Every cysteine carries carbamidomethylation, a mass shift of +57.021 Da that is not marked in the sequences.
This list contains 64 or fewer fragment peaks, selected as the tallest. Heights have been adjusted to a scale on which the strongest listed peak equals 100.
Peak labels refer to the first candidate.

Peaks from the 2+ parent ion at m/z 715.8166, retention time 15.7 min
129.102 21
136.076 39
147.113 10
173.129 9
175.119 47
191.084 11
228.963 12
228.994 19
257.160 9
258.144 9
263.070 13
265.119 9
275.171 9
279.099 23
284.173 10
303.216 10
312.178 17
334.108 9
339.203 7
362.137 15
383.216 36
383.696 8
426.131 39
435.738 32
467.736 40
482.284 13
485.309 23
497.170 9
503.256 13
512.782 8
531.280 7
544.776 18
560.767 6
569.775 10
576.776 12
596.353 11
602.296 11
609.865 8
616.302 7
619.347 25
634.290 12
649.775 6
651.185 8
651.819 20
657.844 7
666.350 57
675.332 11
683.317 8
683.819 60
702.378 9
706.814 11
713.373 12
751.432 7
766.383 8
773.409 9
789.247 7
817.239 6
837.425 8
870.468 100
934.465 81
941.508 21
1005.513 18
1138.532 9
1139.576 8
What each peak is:
ion	m/z
y1	175.119
y2	312.178
y3	383.216
y4	482.284
y5	619.347
y6	766.383
y6++	383.696
y7	837.425
y8	934.465
y8++	467.736
y9	1005.513
y9++	503.256
y10++	576.776
y11++	634.290
b2	279.099
b3	426.131
b4	497.170
y6-CH4SO	702.378
y8-CH4SO	870.468
y8-CH4SO++	435.738
y9-CH4SO	941.508
y10-CH4SO++	544.776
b3-CH4SO	362.137
p-CH4SO++	683.819
p-H2O++	706.814
internal DM(ox)A	334.108
Imm-Y	136.076
Peptide call: YDM(ox)APAM(ox)HVAHR, confident, 99%
PTMs: oxidation on M3 and oxidation on M7; Precursor error: -3.1 ppm; Explained intensity: 63%; Cleavages seen: 11 of 11; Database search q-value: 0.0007; Observed mass: 1429.619 Da; Order taken from the database: none

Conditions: Sample conditions: organism: Metallosphaera javensis and Candidatus Micrarchaeota ARM-1; material: whole cells; treatment: co-culture with symbiont ARM-1. Protein cleavage by trypsin. Precursors were fragmented using HCD; instrument: Orbitrap Exploris 480.